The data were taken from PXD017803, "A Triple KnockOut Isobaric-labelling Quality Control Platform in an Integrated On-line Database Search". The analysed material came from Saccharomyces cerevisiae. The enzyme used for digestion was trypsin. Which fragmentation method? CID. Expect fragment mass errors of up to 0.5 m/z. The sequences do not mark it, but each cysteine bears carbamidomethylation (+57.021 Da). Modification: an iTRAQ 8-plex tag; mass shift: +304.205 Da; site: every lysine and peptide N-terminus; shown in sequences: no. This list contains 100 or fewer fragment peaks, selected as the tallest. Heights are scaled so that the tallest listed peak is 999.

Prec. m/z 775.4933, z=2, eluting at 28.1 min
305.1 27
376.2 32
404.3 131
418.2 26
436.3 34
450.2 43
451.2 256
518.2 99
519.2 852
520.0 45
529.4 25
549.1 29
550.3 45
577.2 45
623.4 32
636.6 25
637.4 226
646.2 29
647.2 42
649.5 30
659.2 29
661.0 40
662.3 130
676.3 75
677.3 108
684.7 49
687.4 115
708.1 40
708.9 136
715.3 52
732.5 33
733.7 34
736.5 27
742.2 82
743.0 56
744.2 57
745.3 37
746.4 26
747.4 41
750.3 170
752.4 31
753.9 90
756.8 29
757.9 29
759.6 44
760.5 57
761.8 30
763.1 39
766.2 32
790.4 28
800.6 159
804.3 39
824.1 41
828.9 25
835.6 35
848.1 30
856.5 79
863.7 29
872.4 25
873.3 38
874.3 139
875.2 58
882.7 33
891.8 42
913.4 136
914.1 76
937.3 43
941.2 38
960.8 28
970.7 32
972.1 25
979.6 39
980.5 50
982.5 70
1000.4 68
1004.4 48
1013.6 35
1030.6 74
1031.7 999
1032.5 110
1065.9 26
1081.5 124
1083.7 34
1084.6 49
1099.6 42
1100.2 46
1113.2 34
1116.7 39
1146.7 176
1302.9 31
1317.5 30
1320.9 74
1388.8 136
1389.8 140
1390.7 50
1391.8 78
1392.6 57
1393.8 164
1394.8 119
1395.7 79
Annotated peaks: 451.2 (y1 +K), 550.3 (y2 +V), 637.4 (y3 +S), 750.3 (y4 +L), 863.7 (y5 +I), 1031.7 (y7 +PA), 1146.7 (y8 +D), 404.3 (b1 +V), 519.2 (b2 +D), 687.4 (b4 +PA), 800.6 (b5 +I), 913.4 (b6 +L), 1099.6 (b8 +SV), 732.5 (y4-H2O), 1013.6 (y7-H2O), 982.5 (b7-H2O), 1081.5 (b8-H2O), 1032.5 (y7 M+1)
Proposed peptides:
  VDPAILSVK, probability 99%
Theoretical neutral mass: 1548.9701 Da
Intensity explained: 46%
Bonds covered: 7 of 8
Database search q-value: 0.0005
Protein: Large ribosomal subunit protein uL2m (RML2, P32611)
Organism: Saccharomyces cerevisiae
Neutral mass: 1548.972 Da
Residues whose order the peaks leave open: P3-A4